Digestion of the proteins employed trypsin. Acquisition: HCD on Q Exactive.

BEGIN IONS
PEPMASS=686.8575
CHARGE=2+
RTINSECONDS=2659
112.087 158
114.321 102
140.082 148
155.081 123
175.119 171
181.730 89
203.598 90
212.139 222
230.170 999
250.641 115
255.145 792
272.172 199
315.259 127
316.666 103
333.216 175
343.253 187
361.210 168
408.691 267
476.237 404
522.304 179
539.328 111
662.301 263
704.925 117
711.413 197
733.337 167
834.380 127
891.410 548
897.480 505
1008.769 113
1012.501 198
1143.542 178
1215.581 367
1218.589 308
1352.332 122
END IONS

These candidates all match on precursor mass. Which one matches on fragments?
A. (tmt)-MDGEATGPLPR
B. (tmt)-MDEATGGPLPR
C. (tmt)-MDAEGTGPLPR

(tmt)-MDGEATGPLPR, labeled A.

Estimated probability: 99%
Explained peaks:
ion	m/z
R-NH3 immonium	112.087
int(GP)	155.081
y1	175.119
whole tag	230.170
y2-NH3	255.145
y2	272.172
a1	333.216
b1	361.210
b2	476.237
y5-NH3	522.304
y5	539.328
b4	662.301
y7	711.413
b5	733.337
b6	834.380
b7	891.410
y9	897.480
y10	1012.501